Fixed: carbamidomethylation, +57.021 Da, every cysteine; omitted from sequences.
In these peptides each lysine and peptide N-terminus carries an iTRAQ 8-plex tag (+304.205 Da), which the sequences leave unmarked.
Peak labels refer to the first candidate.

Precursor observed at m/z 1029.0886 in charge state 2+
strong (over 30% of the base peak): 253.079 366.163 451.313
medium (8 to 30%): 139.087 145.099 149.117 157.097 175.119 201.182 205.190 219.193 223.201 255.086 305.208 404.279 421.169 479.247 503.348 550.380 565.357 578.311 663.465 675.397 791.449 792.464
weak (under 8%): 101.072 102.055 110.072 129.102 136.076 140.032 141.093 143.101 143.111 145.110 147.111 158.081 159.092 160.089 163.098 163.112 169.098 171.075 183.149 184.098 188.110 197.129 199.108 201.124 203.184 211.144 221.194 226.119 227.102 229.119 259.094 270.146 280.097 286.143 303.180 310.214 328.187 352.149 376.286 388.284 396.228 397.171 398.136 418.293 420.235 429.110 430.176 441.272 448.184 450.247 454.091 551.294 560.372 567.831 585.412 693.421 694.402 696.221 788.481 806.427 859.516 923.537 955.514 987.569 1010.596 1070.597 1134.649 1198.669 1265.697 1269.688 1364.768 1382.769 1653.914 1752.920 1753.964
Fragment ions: 451.31 -> y1 +K; 565.36 -> y2 +N; 693.42 -> y3 +Q; 923.54 -> y5 +MV; 1070.60 -> y6 +F; 1198.67 -> y7 +Q; 1269.69 -> y8 +A; 1382.77 -> y9 +L; 1653.91 -> y12 +VGD; 404.28 -> b1 +V; 503.35 -> b2 +V; 560.37 -> b3 +G; 675.40 -> b4 +D; 788.48 -> b5 +L; 859.52 -> b6 +A; 987.57 -> b7 +Q; 1134.65 -> b8 +F; 1265.70 -> b9 +M; 1364.77 -> b10 +V; 376.29 -> a1; 101.07 -> imm Q
Assignment: VVGDLAQFMVQNK 0.99
Modifications: only the fixed ones
Formula: C78[13C]14H153N23[15N]2O25S
Monoisotopic mass: 2056.1601 Da
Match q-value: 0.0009
Measured neutral mass: 2056.163 Da

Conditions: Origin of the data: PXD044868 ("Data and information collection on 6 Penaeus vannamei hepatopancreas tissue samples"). The sample derives from Penaeus vannamei. Recorded for this sample: material: hepatopancreas; treatment: white spot syndrome virus infection; time: 12 h post infection. Proteins were subjected to digestion with trypsin. Data acquired on Q Exactive HF.